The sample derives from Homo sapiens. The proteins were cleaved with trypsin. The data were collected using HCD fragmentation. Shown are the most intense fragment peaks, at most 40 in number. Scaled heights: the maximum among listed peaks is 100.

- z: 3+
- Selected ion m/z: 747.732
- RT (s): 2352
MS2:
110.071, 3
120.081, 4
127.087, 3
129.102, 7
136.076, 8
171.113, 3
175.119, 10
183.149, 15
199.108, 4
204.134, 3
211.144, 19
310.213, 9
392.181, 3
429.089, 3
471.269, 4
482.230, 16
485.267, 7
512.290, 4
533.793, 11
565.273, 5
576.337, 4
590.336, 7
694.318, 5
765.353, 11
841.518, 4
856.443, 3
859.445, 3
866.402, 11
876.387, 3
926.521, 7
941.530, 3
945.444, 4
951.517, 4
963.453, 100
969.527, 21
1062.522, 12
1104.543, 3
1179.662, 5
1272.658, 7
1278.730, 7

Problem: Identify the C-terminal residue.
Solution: Arginine, R.

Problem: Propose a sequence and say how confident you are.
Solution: [Carbamyl]-KFGKHGGTIPIVPTAEFQDR
Match confidence: confident

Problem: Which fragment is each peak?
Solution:
175.119: y1
565.273: y4
694.318: y5
765.353: y6
866.402: y7
963.453: y8
482.230: y8 2+
1062.522: y9
1272.658: y11
856.443: b8
969.527: b9
485.267: b9 2+
533.793: b10 2+
1179.662: b11
590.336: b11 2+
1278.730: b12
945.444: y8-H2O
951.517: b9-H2O
941.530: a9
171.113: internal PT-CO
183.149: internal IP-CO
199.108: internal PT
211.144: internal IP
310.213: internal PIV
110.071: H immonium
120.081: F immonium

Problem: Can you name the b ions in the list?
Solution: b8, b9, b10, b11 and b12.

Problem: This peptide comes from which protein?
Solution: Glutamate dehydrogenase 1, mitochondrial (GLUD1, P00367), residues 477 to 496.